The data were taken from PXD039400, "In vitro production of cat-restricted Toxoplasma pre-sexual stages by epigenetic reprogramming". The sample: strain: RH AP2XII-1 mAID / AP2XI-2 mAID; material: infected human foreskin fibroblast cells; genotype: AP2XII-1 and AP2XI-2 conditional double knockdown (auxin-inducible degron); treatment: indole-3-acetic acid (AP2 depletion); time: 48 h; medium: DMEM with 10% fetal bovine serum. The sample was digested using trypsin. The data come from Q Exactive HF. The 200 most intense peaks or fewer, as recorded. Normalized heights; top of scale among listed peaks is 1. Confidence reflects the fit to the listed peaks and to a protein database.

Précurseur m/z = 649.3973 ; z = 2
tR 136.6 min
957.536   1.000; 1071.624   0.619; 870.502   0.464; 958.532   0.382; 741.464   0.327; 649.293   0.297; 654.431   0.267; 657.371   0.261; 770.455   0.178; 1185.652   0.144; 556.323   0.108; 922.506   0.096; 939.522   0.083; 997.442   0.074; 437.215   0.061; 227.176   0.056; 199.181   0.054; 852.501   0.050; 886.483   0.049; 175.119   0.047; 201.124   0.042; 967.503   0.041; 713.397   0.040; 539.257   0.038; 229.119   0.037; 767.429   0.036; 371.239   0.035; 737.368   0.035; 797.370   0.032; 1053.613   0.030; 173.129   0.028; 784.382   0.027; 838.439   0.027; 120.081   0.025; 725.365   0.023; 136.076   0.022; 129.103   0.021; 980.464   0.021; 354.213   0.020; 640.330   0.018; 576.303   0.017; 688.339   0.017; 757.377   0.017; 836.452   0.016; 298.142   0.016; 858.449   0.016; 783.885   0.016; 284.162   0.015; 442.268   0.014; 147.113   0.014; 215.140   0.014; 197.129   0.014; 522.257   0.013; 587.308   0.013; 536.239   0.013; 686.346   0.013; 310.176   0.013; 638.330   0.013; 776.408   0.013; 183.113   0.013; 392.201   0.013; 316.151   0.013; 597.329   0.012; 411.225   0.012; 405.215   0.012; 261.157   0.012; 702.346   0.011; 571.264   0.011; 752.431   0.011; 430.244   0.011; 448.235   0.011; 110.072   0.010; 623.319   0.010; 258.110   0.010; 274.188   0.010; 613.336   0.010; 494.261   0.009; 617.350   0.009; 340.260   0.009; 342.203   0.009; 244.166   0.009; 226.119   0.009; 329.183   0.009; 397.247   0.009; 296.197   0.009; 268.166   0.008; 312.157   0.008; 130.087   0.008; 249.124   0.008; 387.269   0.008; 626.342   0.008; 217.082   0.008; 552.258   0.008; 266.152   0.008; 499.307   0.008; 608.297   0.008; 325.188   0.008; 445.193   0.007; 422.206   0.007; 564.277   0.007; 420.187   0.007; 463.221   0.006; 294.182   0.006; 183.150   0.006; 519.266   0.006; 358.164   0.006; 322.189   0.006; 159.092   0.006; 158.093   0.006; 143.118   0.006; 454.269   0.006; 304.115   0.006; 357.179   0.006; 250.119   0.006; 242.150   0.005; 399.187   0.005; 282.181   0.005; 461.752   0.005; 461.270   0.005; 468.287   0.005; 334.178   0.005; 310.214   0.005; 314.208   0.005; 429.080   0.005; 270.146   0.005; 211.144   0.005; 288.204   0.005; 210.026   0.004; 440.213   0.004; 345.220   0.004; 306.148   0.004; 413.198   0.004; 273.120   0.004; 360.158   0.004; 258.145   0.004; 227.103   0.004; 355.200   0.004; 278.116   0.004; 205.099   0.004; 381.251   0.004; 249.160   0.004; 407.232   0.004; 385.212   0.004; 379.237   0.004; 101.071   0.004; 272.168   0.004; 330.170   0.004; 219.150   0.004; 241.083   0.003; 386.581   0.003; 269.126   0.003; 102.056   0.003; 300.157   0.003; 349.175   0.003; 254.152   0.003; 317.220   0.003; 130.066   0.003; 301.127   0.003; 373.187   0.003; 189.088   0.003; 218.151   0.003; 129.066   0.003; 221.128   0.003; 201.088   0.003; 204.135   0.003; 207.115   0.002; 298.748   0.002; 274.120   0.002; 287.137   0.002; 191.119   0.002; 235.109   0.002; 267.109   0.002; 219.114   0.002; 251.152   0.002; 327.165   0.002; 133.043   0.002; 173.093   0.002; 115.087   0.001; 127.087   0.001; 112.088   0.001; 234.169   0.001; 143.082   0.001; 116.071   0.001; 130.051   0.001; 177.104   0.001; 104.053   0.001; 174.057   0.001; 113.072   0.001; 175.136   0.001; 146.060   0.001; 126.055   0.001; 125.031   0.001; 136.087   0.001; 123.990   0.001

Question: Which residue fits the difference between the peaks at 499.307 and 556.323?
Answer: A difference of 57.016 is observed; it matches glycine (G), residue mass 57.021.

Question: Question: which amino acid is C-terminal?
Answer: R, that is, arginine.

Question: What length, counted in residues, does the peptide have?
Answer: It has 12 residues.

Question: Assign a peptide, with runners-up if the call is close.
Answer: LLLSTLTGQPVR (very strong)

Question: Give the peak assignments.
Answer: 101.071 [Q immonium], 112.088 [R-NH3 immonium], 158.093 [y1-NH3], 175.119 [y1], 199.181 [a2], 227.176 [b2], 269.126 [internal TGQ-H2O], 274.188 [y2], 287.137 [internal TGQ], 296.197 [internal LLS-H2O], 314.208 [internal LLS], 325.188 [internal QPV], 340.260 [b3], 354.213 [y3-NH3], 371.239 [y3], 499.307 [y4], 556.323 [y5], 657.371 [y6], 770.455 [y7], 1053.613 [y10-H2O], 1071.624 [y10]
Probably co-isolated: LDLSESPVAIVR (2+), giving 229.119 [b2], 342.203 [b3], 654.431 [y6], 741.464 [y7], 870.502 [y8], 957.536 [y9], 1185.652 [y11]